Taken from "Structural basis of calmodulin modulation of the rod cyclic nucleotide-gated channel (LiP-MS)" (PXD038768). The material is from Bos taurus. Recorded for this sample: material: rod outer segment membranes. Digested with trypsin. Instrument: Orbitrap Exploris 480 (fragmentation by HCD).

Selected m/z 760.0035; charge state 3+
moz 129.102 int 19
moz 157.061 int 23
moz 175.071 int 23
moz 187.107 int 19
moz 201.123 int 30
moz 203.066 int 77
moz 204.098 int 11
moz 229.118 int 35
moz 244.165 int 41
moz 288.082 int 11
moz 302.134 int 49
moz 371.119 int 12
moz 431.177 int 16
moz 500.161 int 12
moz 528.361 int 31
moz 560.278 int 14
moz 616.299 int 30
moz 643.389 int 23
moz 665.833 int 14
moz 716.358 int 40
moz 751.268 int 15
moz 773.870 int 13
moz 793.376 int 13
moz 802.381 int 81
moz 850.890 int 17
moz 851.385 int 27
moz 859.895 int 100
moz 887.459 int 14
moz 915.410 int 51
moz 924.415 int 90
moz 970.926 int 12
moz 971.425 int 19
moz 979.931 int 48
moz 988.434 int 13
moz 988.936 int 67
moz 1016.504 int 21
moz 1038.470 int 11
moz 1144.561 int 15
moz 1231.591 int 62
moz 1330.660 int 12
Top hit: SDVEEDGDTVSQEEDDRKPK, confident
Precursor mass error: +0.3 ppm | Matched intensity: 89% | Backbone bonds with an ion: 15 of 19 | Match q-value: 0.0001 | Precursor neutral mass: 2276.989 Da
Assigned peaks: 244.165 [y2] | 528.361 [y4] | 643.389 [y5] | 887.459 [y7] | 1016.504 [y8] | 1144.561 [y9] | 1231.591 [y10] | 616.299 [y10 2+] | 1330.660 [y11] | 665.833 [y11 2+] | 716.358 [y12 2+] | 773.870 [y13 2+] | 802.381 [y14 2+] | 859.895 [y15 2+] | 924.415 [y16 2+] | 988.936 [y17 2+] | 1038.470 [y18 2+] | 203.066 [b2] | 302.134 [b3] | 431.177 [b4] | 129.102 [y1-H2O] | 793.376 [y14-H2O 2+] | 850.890 [y15-H2O 2+] | 851.385 [y15-NH3 2+] | 915.410 [y16-H2O 2+] | 979.931 [y17-H2O 2+] | 175.071 [a2] | 187.107 [internal-VS] | 201.123 [internal-TV] | 229.118 [internal-VE] | 288.082 [internal-DGD]